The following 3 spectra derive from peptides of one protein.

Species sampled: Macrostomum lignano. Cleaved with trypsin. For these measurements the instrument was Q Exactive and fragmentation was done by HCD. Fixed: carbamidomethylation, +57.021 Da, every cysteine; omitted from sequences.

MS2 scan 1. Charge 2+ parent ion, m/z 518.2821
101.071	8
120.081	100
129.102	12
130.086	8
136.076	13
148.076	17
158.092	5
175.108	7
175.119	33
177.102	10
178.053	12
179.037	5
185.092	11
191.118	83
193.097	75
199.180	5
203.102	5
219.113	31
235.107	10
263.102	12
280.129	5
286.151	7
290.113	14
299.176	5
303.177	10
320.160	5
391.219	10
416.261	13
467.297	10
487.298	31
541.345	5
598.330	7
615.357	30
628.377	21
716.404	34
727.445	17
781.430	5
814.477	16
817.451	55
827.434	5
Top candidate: AFTTQALQR
Probability correct: 0.99
Ions assigned: 175.119 y1+ | 303.177 y2+ | 416.261 y3+ | 487.298 y4+ | 615.357 y5+ | 716.404 y6+ | 817.451 y7+ | 219.113 b2+ | 320.160 b3+ | 158.092 y1-NH3+ | 286.151 y2-NH3+ | 598.330 y5-NH3+ | 191.118 a2+ | 175.108 TT-CO internal | 185.092 TT-H2O internal | 203.102 TT internal | 101.071 imm Q | 120.081 imm F

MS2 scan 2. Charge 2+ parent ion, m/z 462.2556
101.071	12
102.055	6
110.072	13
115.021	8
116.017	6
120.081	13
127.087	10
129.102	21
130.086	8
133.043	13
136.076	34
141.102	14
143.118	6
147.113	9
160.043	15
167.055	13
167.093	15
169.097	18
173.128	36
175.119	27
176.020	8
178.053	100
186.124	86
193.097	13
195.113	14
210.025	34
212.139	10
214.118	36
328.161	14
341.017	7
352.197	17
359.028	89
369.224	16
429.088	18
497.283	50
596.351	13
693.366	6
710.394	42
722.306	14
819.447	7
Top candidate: NVNVGAPPR
Probability correct: 0.99
Ions assigned: 175.119 y1+ | 369.224 y3+ | 497.283 y5+ | 596.351 y6+ | 710.394 y7+ | 214.118 b2+ | 328.161 b3+ | 352.197 y3-NH3+ | 693.366 y7-NH3+ | 186.124 a2+

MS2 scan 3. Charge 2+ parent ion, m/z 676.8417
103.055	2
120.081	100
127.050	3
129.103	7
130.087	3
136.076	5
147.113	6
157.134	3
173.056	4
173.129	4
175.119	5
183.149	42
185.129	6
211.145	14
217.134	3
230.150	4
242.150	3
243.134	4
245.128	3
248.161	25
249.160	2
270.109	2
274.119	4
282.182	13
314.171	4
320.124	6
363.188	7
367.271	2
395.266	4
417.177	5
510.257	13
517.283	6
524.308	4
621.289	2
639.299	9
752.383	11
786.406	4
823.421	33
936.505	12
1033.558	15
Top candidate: GDFPIALEFDTK
Probability correct: 0.99
Ions assigned: 147.113 y1+ | 248.161 y2+ | 363.188 y3+ | 510.257 y4+ | 639.299 y5+ | 752.383 y6+ | 823.421 y7+ | 936.505 y8+ | 1033.558 y9+ | 517.283 y9++ | 173.056 b2+ | 320.124 b3+ | 417.177 b4+ | 129.103 y1-H2O+ | 130.087 y1-NH3+ | 230.150 y2-H2O+ | 621.289 y5-H2O+ | 157.134 IA-CO internal | 183.149 PI-CO internal | 185.129 IA internal | 211.145 PI internal | 217.134 FP-CO internal | 243.134 LE internal | 245.128 FP internal | 282.182 PIA internal | 314.171 ALE internal | 395.266 PIAL internal | 524.308 PIALE internal | 120.081 imm F

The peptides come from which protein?
Parkin coregulated gene protein (A0A1I8HRC5).

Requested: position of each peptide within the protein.
AFTTQALQR (16-24), NVNVGAPPR (25-33), GDFPIALEFDTK (55-66).

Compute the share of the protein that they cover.
The covered part amounts to 30 of 233 residues (13%).